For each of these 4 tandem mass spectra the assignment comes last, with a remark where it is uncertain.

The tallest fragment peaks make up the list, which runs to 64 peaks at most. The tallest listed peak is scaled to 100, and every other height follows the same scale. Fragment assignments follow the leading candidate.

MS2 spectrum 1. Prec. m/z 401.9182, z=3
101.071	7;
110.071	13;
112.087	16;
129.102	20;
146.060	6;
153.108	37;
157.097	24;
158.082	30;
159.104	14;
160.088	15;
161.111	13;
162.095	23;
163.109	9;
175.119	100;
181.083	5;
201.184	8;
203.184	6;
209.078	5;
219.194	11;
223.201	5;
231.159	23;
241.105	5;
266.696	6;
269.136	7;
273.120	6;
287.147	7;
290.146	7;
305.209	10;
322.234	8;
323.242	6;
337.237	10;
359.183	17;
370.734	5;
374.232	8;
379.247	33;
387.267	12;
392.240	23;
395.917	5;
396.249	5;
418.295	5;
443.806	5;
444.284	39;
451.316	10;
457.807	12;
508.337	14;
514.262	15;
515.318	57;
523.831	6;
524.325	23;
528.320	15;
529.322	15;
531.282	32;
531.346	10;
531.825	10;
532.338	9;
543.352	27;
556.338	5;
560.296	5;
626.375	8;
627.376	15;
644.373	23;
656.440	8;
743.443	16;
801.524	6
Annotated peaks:
m/z 175.119: y1
m/z 290.146: y2
m/z 531.282: y4
m/z 644.373: y5
m/z 743.443: y6
m/z 231.159: b1(2+)
m/z 337.237: b3(2+)
m/z 801.524: b4
m/z 457.807: b5(2+)
m/z 515.318: b6(2+)
m/z 273.120: y2-NH3
m/z 514.262: y4-NH3
m/z 543.352: b2-NH3
m/z 656.440: b3-NH3
m/z 395.917: precursor-H2O(3+)
m/z 396.249: precursor-NH3(3+)
m/z 101.071: Imm-Q
m/z 112.087: Imm-R-NH3
Peptide: [+304.2054]-RVLQLDR
Match confidence: 0.90
Competing matches: none
Mods: an iTRAQ 8-plex tag on the N-terminus
Mass error: -6.2 ppm
Species: Phaeodactylum tricornutum
Precursor neutral mass: 1202.733 Da
Order taken from the database: none

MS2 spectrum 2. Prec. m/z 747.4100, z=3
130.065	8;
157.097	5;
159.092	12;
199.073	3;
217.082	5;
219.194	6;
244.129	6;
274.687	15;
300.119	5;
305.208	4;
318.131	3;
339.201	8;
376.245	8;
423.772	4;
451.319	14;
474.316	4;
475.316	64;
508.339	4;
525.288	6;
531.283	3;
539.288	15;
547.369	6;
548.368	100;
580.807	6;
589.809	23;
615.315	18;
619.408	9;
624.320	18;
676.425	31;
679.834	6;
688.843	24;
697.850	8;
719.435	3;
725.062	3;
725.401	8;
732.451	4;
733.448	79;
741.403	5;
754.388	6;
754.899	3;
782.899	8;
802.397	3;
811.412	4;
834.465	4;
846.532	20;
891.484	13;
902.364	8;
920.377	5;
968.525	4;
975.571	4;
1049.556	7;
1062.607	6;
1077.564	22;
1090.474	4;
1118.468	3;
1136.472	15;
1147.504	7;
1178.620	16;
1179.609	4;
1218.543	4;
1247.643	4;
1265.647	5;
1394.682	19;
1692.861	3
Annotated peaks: nothing assigned
Peptide: unassigned
Precursor neutral mass: 2239.208 Da

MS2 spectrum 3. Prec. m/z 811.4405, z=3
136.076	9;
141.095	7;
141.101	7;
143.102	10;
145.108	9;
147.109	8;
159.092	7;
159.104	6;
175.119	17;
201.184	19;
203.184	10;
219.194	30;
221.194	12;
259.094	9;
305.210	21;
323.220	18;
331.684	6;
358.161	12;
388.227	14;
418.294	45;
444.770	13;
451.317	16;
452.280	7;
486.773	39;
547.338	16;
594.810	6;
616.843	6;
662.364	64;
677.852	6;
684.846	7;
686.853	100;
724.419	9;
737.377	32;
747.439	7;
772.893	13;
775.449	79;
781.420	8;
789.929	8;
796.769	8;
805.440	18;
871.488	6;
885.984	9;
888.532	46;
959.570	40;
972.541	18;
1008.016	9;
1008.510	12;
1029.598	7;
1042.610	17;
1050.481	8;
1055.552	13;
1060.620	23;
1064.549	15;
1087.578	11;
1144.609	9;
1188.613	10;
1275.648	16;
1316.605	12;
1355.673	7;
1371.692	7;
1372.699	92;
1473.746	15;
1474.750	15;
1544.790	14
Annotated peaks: nothing assigned
Peptide: unknown
Precursor neutral mass: 2431.300 Da

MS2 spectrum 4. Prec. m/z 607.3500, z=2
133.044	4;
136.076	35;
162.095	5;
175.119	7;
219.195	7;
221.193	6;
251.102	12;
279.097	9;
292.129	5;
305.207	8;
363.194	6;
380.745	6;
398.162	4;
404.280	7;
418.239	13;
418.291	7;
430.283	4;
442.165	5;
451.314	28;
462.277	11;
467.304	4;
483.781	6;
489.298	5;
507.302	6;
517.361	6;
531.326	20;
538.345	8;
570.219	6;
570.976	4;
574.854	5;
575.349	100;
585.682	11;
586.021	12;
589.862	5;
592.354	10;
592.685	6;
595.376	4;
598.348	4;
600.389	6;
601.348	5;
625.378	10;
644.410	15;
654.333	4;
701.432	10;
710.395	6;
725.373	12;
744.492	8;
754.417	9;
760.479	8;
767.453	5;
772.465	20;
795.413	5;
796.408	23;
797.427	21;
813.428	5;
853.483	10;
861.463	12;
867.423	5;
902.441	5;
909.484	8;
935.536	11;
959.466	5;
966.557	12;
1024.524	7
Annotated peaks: nothing assigned
Peptide: none found
Precursor neutral mass: 1212.685 Da

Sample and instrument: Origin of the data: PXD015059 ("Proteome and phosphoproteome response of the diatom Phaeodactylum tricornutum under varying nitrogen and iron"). The sample is from Phaeodactylum tricornutum. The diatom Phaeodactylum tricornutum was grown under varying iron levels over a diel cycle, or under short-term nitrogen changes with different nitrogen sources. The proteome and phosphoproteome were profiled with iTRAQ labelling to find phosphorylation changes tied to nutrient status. Proteins were subjected to digestion with trypsin. The mass spectrometer was LTQ Orbitrap Velos.